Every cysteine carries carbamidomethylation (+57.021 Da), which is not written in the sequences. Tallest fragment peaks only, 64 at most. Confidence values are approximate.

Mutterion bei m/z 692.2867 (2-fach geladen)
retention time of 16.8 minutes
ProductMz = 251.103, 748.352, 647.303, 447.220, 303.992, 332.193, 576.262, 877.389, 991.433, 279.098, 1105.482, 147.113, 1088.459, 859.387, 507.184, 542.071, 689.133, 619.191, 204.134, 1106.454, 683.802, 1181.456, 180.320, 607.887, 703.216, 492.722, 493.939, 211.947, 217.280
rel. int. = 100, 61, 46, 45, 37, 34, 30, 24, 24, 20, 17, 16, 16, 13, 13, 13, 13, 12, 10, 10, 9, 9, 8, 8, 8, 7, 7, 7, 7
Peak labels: {"y1": 147.113, "y4": 332.193, "y5": 447.220, "y6": 576.262, "y7": 647.303, "y8": 748.352, "y9": 877.389, "y10": 991.433, "y11": 1105.482, "b2": 279.098, "b4": 507.184, "y9-H2O": 859.387, "y11-NH3": 1088.459, "a2": 251.103}
Peptide call: DYNNETAEN[Deamidated]GGAK (0.99)
PTMs: deamidation on N9 | Chemical formula: C55H82N16O26 | Intensity explained: 74% | Backbone bonds with an ion: 9 of 12 | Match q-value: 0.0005 | Residues the ladder does not order: D1-Y2, G10-A12

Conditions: organism=Bos taurus. Holstein bull calves were fed a high or moderate plane of nutrition for the first 12 weeks of life. Testes parenchyma proteomes were compared to see how early life nutrition affects testicular development. Sample details: material: testes parenchyma. Proteins were subjected to digestion with trypsin. Instrument: Q Exactive; fragmentation: HCD.